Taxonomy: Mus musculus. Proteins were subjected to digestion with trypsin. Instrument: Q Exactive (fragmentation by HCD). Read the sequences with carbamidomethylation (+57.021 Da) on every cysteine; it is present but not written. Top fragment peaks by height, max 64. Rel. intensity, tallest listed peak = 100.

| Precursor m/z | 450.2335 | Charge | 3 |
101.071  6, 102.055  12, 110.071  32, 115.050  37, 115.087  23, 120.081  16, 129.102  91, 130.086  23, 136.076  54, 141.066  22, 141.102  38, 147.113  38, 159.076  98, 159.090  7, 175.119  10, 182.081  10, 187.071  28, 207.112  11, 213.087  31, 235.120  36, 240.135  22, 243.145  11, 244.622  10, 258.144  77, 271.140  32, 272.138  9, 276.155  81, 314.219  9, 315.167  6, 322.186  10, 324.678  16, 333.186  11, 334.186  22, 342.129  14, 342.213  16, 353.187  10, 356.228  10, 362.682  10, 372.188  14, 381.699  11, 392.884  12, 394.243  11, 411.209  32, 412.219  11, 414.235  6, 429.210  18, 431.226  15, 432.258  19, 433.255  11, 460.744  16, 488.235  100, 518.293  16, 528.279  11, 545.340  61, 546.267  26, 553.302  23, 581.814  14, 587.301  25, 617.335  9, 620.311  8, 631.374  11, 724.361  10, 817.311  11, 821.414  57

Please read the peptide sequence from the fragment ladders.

Neutral precursor mass: 1347.679 Da, from m/z 450.2335 at charge 3+.

y ions: C-terminus first, starting mass water plus a proton (19.018):
y1 147.113: +128.095 = K
y2 276.155: +129.042 = E
y4 488.235: +212.080 = possibly D + P
y5 587.301: +99.066 = V
y6 724.361: +137.060 = H
y7 821.414: +97.053 = P
From the last y ion to the whole peptide (MH+): 527.27 = unidentified residues

b ladder, read from the N-terminal end, beginning with a proton (1.007):
b? 187.071: +186.064 = possibly W, or A + D, or E + G
b? 429.210: +242.139 = possibly E + L/I, or K + N
b? 528.279: +99.069 = V

Partial sequence: <gap 186.064><gap 242.139>VPHV<gap 212.080>EK.

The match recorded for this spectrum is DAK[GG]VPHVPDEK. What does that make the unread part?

The gap of 186.064 is DA, calculated 186.064.
The gap of 242.139 is K[GG], calculated 242.138.
The gap of 212.080 is PD, calculated 212.080.
Its calculated mass is 1347.678 Da, and the precursor gives 1347.679.

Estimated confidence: firm, 99%
Labelled peaks: 488.235 -> y4; 159.076 -> a2; 129.102 -> y1-H2O; 276.155 -> y2; 258.144 -> y2-H2O; 821.414 -> y7; 147.113 -> y1; 235.120 -> int PH; 110.071 -> immonium H; 411.209 -> y7^2; 213.087 -> int PD; 187.071 -> b2; 546.267 -> int PHVPD; 587.301 -> y5; 130.086 -> y1-NH3; 334.186 -> int VPH; 429.210 -> b3; 342.213 -> int K[GG]V; 460.744 -> y8^2; 431.226 -> b7^2; 581.814 -> y9^2; 342.129 -> int PDE; 102.055 -> immonium E; 381.699 -> b6^2; 433.255 -> int VPHV; 528.279 -> b4; 724.361 -> y6; 244.622 -> y4^2; 362.682 -> y6^2; 314.219 -> int K[GG]V-CO; 617.335 -> y10^2